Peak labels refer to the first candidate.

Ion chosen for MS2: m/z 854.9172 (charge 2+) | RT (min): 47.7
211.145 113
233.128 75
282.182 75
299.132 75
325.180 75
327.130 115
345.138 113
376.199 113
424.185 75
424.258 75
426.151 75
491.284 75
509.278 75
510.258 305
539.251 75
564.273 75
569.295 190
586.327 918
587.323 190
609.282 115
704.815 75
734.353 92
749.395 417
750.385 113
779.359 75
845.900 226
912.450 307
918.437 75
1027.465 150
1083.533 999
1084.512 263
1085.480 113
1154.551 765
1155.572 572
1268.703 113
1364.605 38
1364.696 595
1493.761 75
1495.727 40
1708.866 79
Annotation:
376.199: y3
586.327: y5
749.395: y6
912.450: y7
1083.533: y9
1154.551: y10
1364.696: y12
1493.761: y13
345.138: b3
569.295: y5-NH3
327.130: b3-H2O
424.185: b4-H2O
609.282: b6-NH3
779.359: b8-H2O
845.900: precursor-H2O²⁺
211.145: int(PI)
282.182: int(PIA)
Leading candidate: QSEPIAGNYYPINSR
Confidence: almost certain, 99%
Mods: none
Matched intensity: 65%
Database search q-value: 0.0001

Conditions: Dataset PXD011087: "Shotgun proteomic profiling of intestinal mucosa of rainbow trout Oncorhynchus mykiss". Taxonomy: Oncorhynchus mykiss. Sample conditions: material: posterior intestinal mucosa; treatment: mock exposure (sterile tryptic soya broth); time: 3 days post exposure; extract: FASP tryptic digest. Protease for the digest: trypsin. Spectra from TripleTOF 5600.